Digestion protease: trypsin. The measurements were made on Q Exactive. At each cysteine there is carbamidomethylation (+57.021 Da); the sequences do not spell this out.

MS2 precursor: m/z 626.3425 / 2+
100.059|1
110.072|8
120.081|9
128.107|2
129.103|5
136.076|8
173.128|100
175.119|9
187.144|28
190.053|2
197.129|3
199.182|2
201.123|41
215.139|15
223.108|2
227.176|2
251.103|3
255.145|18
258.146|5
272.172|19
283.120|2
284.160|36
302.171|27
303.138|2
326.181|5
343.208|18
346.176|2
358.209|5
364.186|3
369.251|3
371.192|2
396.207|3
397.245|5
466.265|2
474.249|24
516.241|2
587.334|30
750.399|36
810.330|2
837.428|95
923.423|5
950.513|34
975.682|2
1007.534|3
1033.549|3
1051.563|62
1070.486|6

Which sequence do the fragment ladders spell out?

Precursor m/z 626.3425, charge 2+, neutral mass 1250.670 Da.

y series, read from the C-terminus, starting from water plus a proton (19.018):
y1 175.119: +156.101 = R
y2 272.172: +97.053 = P
y3 343.208: +71.036 = A
y4 474.249: +131.041 = M
y5 587.334: +113.085 = L/I
y6 750.399: +163.065 = Y
y7 837.428: +87.029 = S
y8 950.513: +113.085 = L/I
y9 1051.563: +101.050 = T
From the last y ion to the whole peptide (MH+): 200.11 = perhaps L/I + S, or T + V (order unknown)

In the b series, reading runs from the N-terminus and begins at a proton (1.007):
b2 201.123: +200.116 = perhaps L/I + S, or T + V (order unknown)
b3 302.171: +101.048 = T

From these steps alone: [gap 200.116]TLSYLMAPR. Read L as L or I.

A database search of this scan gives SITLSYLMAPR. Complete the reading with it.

200.116: SI, 200.116 by calculation
The peptide's calculated mass is 1250.669 Da.

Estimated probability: 0.99
Identified fragments: 136.076 = imm. Y, 173.128 = a2, 175.119 = y1, 187.144 = internal IT-CO, 197.129 = internal IT-H2O, 201.123 = b2, 215.139 = internal IT, 223.108 = internal SY-CO, 251.103 = internal SY, 255.145 = y2-NH3, 272.172 = y2, 284.160 = b3-H2O, 302.171 = b3, 326.181 = y3-NH3, 343.208 = y3, 346.176 = internal LSY-H2O, 364.186 = internal LSY, 397.245 = b4-H2O, 474.249 = y4, 587.334 = y5, 750.399 = y6, 837.428 = y7, 950.513 = y8, 1033.549 = y9-H2O, 1051.563 = y9